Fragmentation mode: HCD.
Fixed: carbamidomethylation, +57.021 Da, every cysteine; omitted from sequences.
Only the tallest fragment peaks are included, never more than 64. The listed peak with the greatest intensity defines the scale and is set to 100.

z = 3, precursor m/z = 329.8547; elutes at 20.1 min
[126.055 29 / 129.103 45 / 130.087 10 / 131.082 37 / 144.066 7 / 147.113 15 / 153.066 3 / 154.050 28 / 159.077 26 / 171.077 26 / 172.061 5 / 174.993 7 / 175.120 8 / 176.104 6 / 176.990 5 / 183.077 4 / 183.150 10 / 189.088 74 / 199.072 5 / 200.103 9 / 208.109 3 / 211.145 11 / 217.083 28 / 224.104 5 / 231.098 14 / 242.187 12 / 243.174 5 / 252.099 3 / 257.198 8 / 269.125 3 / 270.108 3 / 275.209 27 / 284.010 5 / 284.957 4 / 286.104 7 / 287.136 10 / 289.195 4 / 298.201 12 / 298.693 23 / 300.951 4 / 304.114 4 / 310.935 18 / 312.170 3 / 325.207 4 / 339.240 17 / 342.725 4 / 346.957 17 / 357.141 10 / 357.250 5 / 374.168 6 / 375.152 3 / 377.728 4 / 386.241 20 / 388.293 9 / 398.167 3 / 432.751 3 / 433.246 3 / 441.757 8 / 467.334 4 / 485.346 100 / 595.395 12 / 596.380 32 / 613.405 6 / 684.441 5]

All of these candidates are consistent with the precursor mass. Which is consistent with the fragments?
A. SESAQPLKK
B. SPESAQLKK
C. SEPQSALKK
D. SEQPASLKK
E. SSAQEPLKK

A

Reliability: 99%
Interpreted peaks: 129.10 -> y1-H2O | 130.09 -> y1-NH3 | 131.08 -> internal SA-CO | 147.11 -> y1 | 159.08 -> internal SA | 183.15 -> internal PL-CO | 189.09 -> a2 | 199.07 -> b2-H2O | 200.10 -> internal AQ | 211.15 -> internal PL | 217.08 -> b2 | 242.19 -> internal LK | 243.17 -> y4 2+ | 257.20 -> y2-H2O | 269.13 -> internal SAQ-H2O | 275.21 -> y2 | 286.10 -> b3-H2O | 287.14 -> internal SAQ | 298.69 -> y5-NH3 2+ | 304.11 -> b3 | 339.24 -> internal PLK | 342.73 -> y6 2+ | 357.14 -> b4-H2O | 375.15 -> b4 | 377.73 -> y7-NH3 2+ | 386.24 -> y7 2+ | 388.29 -> y3 | 441.76 -> y8-H2O 2+ | 467.33 -> y4-H2O | 485.35 -> y4 | 596.38 -> y5-NH3 | 613.41 -> y5 | 684.44 -> y6